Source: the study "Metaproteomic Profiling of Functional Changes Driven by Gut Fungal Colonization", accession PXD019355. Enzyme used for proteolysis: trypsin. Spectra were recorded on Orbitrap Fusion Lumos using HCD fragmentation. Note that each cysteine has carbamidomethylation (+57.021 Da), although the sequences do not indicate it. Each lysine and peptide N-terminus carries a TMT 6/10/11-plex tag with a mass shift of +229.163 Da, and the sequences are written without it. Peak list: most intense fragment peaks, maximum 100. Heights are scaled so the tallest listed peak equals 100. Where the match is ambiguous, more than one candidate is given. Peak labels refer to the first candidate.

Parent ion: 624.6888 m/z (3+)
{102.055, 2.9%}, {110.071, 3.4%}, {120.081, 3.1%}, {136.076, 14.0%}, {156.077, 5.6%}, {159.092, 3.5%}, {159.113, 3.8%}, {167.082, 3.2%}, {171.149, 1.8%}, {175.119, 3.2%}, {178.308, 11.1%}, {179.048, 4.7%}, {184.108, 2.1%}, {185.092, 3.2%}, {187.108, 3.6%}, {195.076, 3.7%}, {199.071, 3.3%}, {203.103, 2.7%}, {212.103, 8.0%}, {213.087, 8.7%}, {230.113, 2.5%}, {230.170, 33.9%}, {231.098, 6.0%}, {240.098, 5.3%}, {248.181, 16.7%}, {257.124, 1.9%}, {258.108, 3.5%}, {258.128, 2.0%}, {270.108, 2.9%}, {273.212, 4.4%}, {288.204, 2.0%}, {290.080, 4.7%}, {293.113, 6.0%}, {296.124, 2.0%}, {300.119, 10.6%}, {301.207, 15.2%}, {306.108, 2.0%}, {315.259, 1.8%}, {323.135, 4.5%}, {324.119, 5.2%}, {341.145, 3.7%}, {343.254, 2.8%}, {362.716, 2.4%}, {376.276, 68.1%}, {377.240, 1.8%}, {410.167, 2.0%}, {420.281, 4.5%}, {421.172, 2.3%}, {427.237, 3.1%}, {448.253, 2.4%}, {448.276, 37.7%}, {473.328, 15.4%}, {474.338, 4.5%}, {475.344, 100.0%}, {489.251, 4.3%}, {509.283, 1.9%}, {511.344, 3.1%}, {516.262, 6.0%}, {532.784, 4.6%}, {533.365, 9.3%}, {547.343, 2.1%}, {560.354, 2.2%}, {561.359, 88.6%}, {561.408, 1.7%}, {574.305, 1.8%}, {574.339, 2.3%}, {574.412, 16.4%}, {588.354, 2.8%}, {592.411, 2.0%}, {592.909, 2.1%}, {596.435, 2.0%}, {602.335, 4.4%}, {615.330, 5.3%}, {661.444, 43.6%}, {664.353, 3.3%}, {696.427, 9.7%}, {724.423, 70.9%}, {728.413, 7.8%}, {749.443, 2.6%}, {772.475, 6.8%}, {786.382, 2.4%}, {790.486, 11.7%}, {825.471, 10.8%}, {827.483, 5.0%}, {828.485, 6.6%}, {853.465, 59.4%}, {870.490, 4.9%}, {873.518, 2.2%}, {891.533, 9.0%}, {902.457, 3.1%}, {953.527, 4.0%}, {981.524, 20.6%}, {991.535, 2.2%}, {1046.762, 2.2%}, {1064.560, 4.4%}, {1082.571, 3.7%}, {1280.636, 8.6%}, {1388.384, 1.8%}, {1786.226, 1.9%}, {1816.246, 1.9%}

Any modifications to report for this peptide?
No, none.

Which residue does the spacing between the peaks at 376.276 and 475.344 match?
The separation is 99.068, consistent with valine (V) at residue mass 99.068.

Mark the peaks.
102.055 [immonium E], 120.081 [immonium F], 136.076 [immonium Y], 159.113 [int(SV-CO)], 187.108 [int(SV)], 203.103 [int(TE-CO)], 212.103 [int(QT-H2O)], 213.087 [int(TE-H2O)], 230.113 [int(QT)], 230.170 [whole tag], 231.098 [int(TE)], 240.098 [int(EQ-H2O)], 258.108 [int(EQ)], 273.212 [a1], 293.113 [int(YE)], 301.207 [b1], 376.276 [y1], 420.281 [a2], 421.172 [int(YEQ)], 448.276 [b2], 475.344 [y2], 533.365 [a3], 561.359 [b3], 574.412 [y3], 661.444 [y4], 696.427 [a4], 724.423 [b4], 772.475 [y5-H2O], 790.486 [y5], 825.471 [a5], 853.465 [b5], 873.518 [y6-H2O], 891.533 [y6], 953.527 [a6], 981.524 [b6], 1064.560 [b7-H2O], 1082.571 [b7], 1280.636 [b9-H2O]

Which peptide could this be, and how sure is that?
AFLYEQTESVVK, confident, 99%

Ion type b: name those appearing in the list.
b1, b2, b3, b4, b5, b6 and b7.

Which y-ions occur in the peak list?
y1, y2, y3, y4, y5 and y6.

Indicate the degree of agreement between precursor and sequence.
The calculated m/z is 624.6888, so the error is 0.0 ppm.

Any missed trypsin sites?
No missed sites.